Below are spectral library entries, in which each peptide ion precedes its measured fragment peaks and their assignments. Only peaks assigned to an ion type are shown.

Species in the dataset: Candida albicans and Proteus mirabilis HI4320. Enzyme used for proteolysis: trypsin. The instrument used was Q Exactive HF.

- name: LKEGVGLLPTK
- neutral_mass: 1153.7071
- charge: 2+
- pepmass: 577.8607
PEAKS
[129.10, 999] <y1-H2O>
[130.09, 133] <y1-NH3>
[147.11, 215] <y1>
[214.12, 22] <GVG internal>
[225.16, 36] <b2-NH3>
[230.15, 32] <y2-H2O>
[242.19, 68] <b2>
[248.16, 109] <y2>
[268.13, 32] <EGV-H2O internal>
[286.14, 68] <EGV internal>
[327.20, 106] <y3-H2O>
[343.16, 48] <EGVG internal>
[345.21, 518] <y3>
[354.20, 21] <b3-NH3>
[371.23, 63] <b3>
[410.24, 31] <b4-H2O>
[411.23, 29] <b4-NH3>
[428.25, 47] <b4>
[440.29, 35] <y4-H2O>
[458.30, 80] <y4>
[628.41, 66] <y6>
[697.43, 36] <b7>
[784.49, 76] <y8>
[895.52, 28] <y9-H2O>
[913.54, 95] <y9>
Est. probability: 99%

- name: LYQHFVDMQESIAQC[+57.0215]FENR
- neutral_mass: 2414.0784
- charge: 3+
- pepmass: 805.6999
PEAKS
[120.08, 586] <imm(F)>
[136.08, 426] <imm(Y)>
[173.13, 158] <SI-CO internal>
[175.12, 556] <y1>
[183.11, 108] <SI-H2O internal>
[200.10, 177] <AQ internal>
[201.12, 199] <SI internal>
[249.16, 172] <a2>
[258.11, 123] <QE internal>
[272.13, 110] <y2-NH3>
[277.16, 116] <b2>
[289.16, 447] <y2>
[360.13, 117] <AQC[+57.0215] internal>
[418.21, 184] <y3>
[499.23, 124] <HFVD internal>
[542.27, 195] <b4>
[565.27, 216] <y4>
[689.34, 280] <b5>
[725.30, 662] <y5>
[788.40, 342] <b6>
[836.33, 197] <y6-NH3>
[853.36, 320] <y6>
[903.43, 439] <b7>
[924.39, 999] <y7>
[1034.48, 138] <b8>
[1037.50, 128] <y8>
[1124.51, 313] <y9>
Est. probability: 99%